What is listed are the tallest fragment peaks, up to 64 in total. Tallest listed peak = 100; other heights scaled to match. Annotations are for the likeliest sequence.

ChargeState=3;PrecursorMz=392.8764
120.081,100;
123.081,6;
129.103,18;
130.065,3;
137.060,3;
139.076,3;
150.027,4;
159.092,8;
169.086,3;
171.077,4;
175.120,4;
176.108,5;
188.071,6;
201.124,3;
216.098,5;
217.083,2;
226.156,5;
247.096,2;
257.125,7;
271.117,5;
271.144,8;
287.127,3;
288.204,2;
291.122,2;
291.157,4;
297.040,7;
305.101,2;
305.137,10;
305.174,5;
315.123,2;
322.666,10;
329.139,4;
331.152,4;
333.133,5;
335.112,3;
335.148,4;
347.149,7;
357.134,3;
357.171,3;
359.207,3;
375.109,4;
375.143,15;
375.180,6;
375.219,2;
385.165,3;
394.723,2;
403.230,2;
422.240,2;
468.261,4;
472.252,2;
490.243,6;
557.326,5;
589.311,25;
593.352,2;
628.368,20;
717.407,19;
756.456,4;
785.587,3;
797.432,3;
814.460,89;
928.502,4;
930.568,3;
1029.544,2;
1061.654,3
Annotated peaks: 490.24 y_3+ +REW; 589.31 y_4+ +V; 717.41 y_5+ +K; 359.21 y_5++; 814.46 y_6+ +P; 928.50 y_7+ +N; 1029.54 y_8+ +T; 797.43 y_6-NH3+; 216.10 internal-TN; 226.16 internal-PK; 120.08 immonium F; 159.09 immonium W
Possible sequences:
1. FTNPKVREW 99%
PTMs: none
Formula: C55H81N15O14
Theoretical neutral mass: 1175.6087 Da
Mass error: -1.2 ppm
Share of listed intensity explained: 52%
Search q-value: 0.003
From protein: Neutral alpha-glucosidase C (GANC, Q8TET4)
Neutral mass: 1175.607 Da

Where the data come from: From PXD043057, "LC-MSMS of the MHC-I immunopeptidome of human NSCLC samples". In terms of species, the sample is from Homo sapiens. Sample details: material: lung tumor tissue; clinical group: non-small cell lung carcinoma; extract: MHC class I immunoprecipitation (W6/32), eluted peptides. Keep in mind that nobody digested this sample with a protease before measuring it. Source instrument: orbitrap.